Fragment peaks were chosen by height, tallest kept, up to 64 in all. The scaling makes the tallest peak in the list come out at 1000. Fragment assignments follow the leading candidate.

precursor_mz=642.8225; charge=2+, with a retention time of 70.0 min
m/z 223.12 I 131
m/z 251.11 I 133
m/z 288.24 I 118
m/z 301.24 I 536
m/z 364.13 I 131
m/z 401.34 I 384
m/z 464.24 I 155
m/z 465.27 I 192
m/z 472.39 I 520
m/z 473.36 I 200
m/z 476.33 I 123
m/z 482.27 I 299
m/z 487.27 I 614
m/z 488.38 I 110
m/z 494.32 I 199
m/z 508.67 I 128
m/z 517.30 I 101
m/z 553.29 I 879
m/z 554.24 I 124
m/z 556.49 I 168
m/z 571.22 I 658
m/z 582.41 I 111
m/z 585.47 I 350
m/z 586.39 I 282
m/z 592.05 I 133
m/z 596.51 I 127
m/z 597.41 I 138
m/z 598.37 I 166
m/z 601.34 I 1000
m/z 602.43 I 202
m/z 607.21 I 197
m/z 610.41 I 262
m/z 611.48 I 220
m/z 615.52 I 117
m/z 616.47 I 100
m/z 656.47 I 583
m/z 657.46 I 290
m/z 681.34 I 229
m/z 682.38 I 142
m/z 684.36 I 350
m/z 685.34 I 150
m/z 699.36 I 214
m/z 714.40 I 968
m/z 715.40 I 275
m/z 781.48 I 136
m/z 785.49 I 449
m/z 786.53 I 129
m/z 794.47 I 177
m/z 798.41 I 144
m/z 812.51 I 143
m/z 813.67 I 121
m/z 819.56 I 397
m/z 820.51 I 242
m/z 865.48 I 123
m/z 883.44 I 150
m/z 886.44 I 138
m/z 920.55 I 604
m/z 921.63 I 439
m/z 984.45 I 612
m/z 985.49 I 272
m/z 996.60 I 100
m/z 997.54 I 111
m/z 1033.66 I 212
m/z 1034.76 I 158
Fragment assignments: 301.24 is y3 +PGK; 487.27 is y4 +W; 601.34 is y5 +N; 714.40 is y6 +L; 785.49 is y7 +A; 886.44 is y8 +T; 494.32 is y9++ +T; 571.22 is b5; 684.36 is b6 +L; 798.41 is b7 +N; 984.45 is b8 +W; 482.27 is b4-H2O; 553.29 is b5-H2O; 488.38 is y4 iso1; 602.43 is y5 iso1; 685.34 is b6 iso1; 715.40 is y6 iso1; 786.53 is y7 iso1; 985.49 is b8 iso1
Peptide call: [Gln->pyro-Glu]-QWTTALNWPGK (0.99)
Calculated monoisotopic mass: 1283.6299 Da
Mass error: +0.4 ppm
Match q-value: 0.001

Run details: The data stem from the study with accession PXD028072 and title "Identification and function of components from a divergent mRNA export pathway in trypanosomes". Sampled organism(s): Trypanosoma cruzi Dm28c. Enzyme: trypsin. The mass spectrometer used for acquisition was LTQ Orbitrap XL ETD. Fragment m/z values are accurate only to about 0.5.